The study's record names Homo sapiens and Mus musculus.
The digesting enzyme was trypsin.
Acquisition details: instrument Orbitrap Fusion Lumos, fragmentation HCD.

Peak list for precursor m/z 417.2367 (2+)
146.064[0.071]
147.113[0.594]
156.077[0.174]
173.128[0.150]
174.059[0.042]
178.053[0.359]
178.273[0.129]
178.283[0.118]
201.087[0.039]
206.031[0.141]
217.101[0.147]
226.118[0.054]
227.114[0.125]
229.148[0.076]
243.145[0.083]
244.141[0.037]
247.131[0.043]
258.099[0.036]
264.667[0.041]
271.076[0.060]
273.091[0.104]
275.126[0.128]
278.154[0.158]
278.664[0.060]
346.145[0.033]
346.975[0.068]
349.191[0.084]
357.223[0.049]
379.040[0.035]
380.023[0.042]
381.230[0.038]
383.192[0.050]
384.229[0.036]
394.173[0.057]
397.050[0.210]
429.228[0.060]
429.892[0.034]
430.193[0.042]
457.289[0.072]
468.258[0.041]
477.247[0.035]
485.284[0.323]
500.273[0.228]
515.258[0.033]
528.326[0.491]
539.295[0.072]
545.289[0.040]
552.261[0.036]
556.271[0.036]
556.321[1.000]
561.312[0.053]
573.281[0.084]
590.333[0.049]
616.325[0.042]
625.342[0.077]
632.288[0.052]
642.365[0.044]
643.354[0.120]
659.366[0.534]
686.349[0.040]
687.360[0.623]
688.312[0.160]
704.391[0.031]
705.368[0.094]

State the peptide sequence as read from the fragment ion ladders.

The precursor has m/z 417.2367 and charge 2+, which gives a neutral mass of 832.459 Da.

From the C-terminus, the y series, with water plus one proton (19.018) as its origin:
y1 147.113: +128.095 = K
y2 278.154: +131.041 = M
y3 349.191: +71.037 = A
y4 477.247: +128.056 = Q
y5 590.333: +113.086 = L/I
Remaining mass between the last y ion and MH+: 243.13 = a gap consistent with D + K, or R + S

Beginning at a proton (1.007), read the b ions from the N-terminus:
b2 244.141: +243.134 = a gap consistent with D + K, or R + S
b3 357.223: +113.082 = L/I
b4 485.284: +128.061 = Q
b5 556.321: +71.037 = A
b6 687.360: +131.039 = M
End of the b ladder to MH+ - H2O: 128.10 = K

From these steps alone: {243.134}LQAMK. Any L could be I.

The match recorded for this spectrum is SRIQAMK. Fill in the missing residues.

Gap 243.134 -> SR (243.133)
Whole peptide: calculated 832.459 Da, measured 832.459.

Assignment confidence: 0.95
Matched peaks:
y(1) +K	147.113
y(2) +M	278.154
y(3) +A	349.191
y(4) +Q	477.247
y(5) +I	590.333
b(2) +SR	244.141
b(3) +I	357.223
b(4) +Q	485.284
b(4)++	243.145
b(5) +A	556.321
b(5)++	278.664
b(6) +M	687.360
b(2)-NH3	227.114
b(4)-NH3	468.258
b(5)-NH3	539.295
a(4)	457.289
a(5)	528.326
a(6)	659.366